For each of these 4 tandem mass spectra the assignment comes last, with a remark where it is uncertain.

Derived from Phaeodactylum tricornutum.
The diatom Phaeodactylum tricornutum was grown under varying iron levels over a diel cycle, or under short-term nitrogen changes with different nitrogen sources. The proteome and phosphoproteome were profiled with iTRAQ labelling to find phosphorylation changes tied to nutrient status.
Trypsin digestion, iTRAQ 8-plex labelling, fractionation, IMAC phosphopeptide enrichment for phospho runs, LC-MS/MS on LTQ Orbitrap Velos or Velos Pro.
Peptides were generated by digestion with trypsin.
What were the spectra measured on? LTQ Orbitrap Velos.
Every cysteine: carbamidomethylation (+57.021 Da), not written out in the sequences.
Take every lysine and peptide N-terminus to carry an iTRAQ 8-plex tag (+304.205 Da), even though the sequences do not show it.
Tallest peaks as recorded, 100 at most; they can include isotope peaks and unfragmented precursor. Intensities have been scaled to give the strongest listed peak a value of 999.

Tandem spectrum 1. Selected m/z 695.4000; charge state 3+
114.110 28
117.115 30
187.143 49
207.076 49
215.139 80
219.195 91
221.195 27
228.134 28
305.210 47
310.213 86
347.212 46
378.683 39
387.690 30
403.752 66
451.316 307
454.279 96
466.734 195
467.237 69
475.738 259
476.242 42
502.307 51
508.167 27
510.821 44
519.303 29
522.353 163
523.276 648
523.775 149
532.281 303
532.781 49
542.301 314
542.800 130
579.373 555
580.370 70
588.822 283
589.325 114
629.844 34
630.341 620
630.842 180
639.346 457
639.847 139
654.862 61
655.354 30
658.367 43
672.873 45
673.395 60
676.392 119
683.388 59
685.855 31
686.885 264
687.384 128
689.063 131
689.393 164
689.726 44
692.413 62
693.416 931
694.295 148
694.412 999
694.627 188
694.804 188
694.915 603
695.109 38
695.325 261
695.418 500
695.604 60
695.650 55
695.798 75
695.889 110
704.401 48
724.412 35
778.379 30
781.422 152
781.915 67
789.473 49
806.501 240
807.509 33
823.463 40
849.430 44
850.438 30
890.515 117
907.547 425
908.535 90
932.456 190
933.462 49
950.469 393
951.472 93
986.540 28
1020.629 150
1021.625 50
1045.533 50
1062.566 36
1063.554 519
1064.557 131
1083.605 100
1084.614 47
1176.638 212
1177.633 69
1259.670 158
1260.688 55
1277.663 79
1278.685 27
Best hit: DVSGDATIITINGAK via the M+1 peak
Match confidence: confident
Bonds covered: 11 of 14
Protein: Uncharacterized protein (PHATRDRAFT_bd1613, B7S3T5)
Observed mass: 2083.178 Da (M+1 peak)
Marked peaks:
y4	693.416
y3	579.373
b8	1063.554
y6	907.547
b7	950.469
y1	451.316
y5	806.501
b9	1176.638
b7-H2O	932.456
precursor-H2O+++ isotope	689.393
y2	522.353
b10-H2O	1259.670
y7	1020.629
precursor-H2O+++	689.063
b8 isotope	1064.557
y4-NH3	676.392
y6-NH3	890.515
y6++	454.279
b7 isotope	951.472
int TI	215.139
b9 isotope	1177.633
y5++	403.752
y7-NH3++	502.307
b8-H2O	1045.533
y7 isotope	1021.625
int TI-CO	187.143
y5-NH3	789.473
b7-H2O isotope	933.462
cleaved tag	305.210
y4++	347.212
b6	849.430
y7++	510.821
precursor-H2O+++ 2nd isotope	689.726
y14-H2O++	823.463
y5 isotope	807.509
tag reporter	117.115
b6 isotope	850.438
b5	778.379
b2	519.303
int IN	228.134
tag reporter	114.110

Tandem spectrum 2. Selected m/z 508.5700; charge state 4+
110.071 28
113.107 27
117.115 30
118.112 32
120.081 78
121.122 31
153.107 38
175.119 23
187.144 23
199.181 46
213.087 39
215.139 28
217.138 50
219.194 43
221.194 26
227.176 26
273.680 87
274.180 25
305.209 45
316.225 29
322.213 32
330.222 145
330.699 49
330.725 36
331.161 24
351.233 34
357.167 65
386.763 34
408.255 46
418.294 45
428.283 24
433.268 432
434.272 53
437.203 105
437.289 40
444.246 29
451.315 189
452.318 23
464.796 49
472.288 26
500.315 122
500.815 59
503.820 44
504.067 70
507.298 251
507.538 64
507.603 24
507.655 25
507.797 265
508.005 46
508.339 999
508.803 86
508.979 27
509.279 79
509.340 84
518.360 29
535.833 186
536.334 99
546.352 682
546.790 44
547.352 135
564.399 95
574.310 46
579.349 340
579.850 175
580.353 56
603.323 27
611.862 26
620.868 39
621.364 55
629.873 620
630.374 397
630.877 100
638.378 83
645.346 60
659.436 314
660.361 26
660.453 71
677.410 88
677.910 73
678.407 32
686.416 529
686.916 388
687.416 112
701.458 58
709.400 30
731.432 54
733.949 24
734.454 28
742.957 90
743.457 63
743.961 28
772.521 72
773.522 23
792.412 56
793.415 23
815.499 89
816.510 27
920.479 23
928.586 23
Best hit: QIILTSAAINHIK via the M+1 peak
Match confidence: confident
Bonds covered: 12 of 12
Protein: Large ribosomal subunit protein uL4c (rpl4, A0T0H9)
Observed mass: 2030.251 Da (M+1 peak)
Marked peaks:
b2	546.352
y9++	629.873
y10++	686.416
b1	433.268
y9++ isotope	630.374
y10++ isotope	686.916
y8++	579.349
b3	659.436
y1	451.315
y7++	535.833
y8++ isotope	579.850
b2 isotope	547.352
y6++	500.315
y10++ 2nd isotope	687.416
y9++ 2nd isotope	630.877
y7++ isotope	536.334
y2	564.399
y11++	742.957
y4	815.499
y10-H2O++	677.410
y10-H2O++ isotope	677.910
b4	772.521
precursor-NH3++++	504.067
y11++ isotope	743.457
y6++ isotope	500.815
y3	701.458
y8++ 2nd isotope	580.353
y9-NH3++	621.364
b1 isotope	434.272
y5++	464.796
y4++	408.255
int II-CO	199.181
cleaved tag	305.209
precursor-H2O++++	503.820
y9-H2O++	620.868
y3++	351.233
tag reporter	118.112
y10-H2O++ 2nd isotope	678.407
tag reporter	121.122
tag reporter	117.115
a2	518.360
int LT	215.139
y11++ 2nd isotope	743.961
imm(H)	110.071
y11-H2O++ isotope	734.454
tag reporter	113.107
int II	227.176
y11-H2O++	733.949
int TSAA	331.161
y1 isotope	452.318
y5	928.586
b4 isotope	773.522
int LT-CO	187.144

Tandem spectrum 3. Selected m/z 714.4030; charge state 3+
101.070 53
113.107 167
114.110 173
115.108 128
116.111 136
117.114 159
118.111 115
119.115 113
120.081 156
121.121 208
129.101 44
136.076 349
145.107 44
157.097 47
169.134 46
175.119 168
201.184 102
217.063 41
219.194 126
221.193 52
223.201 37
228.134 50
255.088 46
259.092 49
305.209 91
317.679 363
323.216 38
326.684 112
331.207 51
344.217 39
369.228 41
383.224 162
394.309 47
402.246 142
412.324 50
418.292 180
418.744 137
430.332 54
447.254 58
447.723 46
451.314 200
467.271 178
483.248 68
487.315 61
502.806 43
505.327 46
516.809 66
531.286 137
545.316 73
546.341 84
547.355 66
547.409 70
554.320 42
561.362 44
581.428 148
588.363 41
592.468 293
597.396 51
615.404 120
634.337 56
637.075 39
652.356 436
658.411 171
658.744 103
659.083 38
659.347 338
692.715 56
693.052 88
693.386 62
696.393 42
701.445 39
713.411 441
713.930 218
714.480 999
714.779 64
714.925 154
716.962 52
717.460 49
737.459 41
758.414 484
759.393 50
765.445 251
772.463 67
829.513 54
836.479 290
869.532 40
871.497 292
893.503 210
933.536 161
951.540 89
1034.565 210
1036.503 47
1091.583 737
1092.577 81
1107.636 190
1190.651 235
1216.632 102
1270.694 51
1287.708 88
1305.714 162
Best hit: ISM[Dioxidation]LAVVGYLVQEAGVR
Match confidence: fairly confident
Bonds covered: 12 of 16
Observed mass: 2140.187 Da
Marked peaks:
y10	1091.583
y7	758.414
imm(Y)	136.076
y6	659.347
y8	871.497
y11	1190.651
y9	1034.565
tag reporter	121.121
b8	1107.636
b1	418.292
tag reporter	114.110
y1	175.119
tag reporter	113.107
b6-H2O	933.536
tag reporter	117.114
y4	402.246
y5	531.286
tag reporter	116.111
tag reporter	115.108
tag reporter	118.111
tag reporter	119.115
b6	951.540
y10 isotope	1092.577
b2-H2O	487.315
imm(Q)	101.070
y3	331.207
b9	1270.694
int AGV	228.134
b2	505.327

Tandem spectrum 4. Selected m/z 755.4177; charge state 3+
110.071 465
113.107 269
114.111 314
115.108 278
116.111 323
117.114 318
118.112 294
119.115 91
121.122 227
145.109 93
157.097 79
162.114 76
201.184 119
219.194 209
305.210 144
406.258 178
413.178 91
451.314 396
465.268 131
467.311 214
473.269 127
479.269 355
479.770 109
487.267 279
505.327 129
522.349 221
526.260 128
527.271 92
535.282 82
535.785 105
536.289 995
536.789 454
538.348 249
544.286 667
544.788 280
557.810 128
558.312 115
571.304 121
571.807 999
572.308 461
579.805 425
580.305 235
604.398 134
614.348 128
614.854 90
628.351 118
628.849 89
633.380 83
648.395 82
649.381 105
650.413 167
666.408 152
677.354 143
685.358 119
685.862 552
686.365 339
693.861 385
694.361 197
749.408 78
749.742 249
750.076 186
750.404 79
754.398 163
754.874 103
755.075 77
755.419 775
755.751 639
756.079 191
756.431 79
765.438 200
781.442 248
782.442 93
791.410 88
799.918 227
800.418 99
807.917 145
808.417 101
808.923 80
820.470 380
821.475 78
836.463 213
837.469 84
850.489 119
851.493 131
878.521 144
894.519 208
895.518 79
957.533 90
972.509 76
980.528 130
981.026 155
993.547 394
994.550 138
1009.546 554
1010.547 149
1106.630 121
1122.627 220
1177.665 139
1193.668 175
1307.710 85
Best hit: none found
Observed mass: 2263.231 Da